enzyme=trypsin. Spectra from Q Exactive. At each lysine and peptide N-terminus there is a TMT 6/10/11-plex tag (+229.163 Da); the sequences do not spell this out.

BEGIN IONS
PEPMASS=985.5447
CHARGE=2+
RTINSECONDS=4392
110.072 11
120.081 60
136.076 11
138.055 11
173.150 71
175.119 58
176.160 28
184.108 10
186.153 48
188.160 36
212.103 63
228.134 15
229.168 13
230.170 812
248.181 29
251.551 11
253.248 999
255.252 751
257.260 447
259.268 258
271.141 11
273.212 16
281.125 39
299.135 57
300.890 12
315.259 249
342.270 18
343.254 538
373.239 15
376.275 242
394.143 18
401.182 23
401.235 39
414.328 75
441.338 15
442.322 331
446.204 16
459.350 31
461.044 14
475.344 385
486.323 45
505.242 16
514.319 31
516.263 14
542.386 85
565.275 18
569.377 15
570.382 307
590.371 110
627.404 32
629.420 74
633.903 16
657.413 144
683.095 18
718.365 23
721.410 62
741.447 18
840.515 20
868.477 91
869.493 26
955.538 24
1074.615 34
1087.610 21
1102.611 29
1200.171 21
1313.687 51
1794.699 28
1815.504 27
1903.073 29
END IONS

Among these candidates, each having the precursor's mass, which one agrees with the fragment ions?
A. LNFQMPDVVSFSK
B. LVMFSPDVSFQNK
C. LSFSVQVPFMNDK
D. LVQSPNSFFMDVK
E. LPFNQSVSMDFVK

Choose D, LVQSPNSFFMDVK. Matched b and y ions: 2 for A, 3 for B, 2 for C, 12 for D and 5 for E.

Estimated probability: 99%
Interpreted peaks: 120.081: Imm-F, 230.170: intact tag, 281.125: SPN-H2O internal, 299.135: SPN internal, 315.259: a1, 343.254: b1, 376.275: y1, 394.143: FMD internal, 414.328: a2, 442.322: b2, 446.204: PNSF internal, 475.344: y2, 542.386: a3, 570.382: b3, 590.371: y3, 629.420: a4, 657.413: b4, 721.410: y4, 868.477: y5, 955.538: b7, 1074.615: a8, 1102.611: b8, 1313.687: y9